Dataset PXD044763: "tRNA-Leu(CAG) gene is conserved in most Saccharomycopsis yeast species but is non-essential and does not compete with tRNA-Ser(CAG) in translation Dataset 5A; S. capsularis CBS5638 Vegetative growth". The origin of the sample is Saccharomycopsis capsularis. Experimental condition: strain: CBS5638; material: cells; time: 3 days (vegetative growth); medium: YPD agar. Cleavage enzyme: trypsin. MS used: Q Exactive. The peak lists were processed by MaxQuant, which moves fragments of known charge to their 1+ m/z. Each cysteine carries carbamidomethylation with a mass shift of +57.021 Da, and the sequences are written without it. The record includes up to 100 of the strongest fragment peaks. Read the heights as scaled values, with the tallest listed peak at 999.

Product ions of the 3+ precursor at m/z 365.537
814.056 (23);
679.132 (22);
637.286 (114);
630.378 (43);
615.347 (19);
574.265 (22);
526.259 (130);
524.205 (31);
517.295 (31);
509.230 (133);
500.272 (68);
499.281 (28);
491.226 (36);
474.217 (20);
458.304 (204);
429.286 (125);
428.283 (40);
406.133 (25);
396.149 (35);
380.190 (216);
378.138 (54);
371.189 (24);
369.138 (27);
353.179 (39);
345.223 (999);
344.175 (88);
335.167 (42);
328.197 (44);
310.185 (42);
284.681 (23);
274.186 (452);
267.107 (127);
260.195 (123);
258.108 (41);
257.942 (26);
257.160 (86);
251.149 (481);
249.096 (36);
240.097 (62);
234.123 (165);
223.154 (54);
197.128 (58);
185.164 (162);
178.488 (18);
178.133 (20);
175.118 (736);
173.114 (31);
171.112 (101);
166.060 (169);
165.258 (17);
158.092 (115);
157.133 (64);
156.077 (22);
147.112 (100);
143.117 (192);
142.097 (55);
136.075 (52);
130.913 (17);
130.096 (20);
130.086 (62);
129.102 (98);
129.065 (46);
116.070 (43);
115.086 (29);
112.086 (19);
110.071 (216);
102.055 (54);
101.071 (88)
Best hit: IHEEQLAVR
Conf.: 99%
Molecular formula: C47H79N15O15
Explained intensity: 69%
Bond coverage: 7 of 8
From protein: C-22 sterol desaturase ERG5 (DASC09_054930, A0AAV5QTV5)
Protein positions: 347-355
Order not shown by the fragments: I1-H2
Identified fragments:
345.223  y3
175.118  y1
251.149  b2
274.186  y2
380.190  b3
110.071  imm H
458.304  y4
143.117  internal-AV-CO
509.230  b4
267.107  internal-HE
158.092  y1-NH3
637.286  b5
171.112  internal-AV
101.071  imm Q
257.160  y2-NH3
240.097  internal-EQ-H2O
223.154  a2
102.055  imm E
378.138  internal-HEE-H2O
328.197  y3-NH3
258.108  internal-EQ
353.179  internal-EQL-H2O
491.226  b4-H2O
249.096  internal-HE-H2O
396.149  internal-HEE
524.205  internal-HEEQ
173.114  y3++
371.189  internal-EQL
112.086  imm R-NH3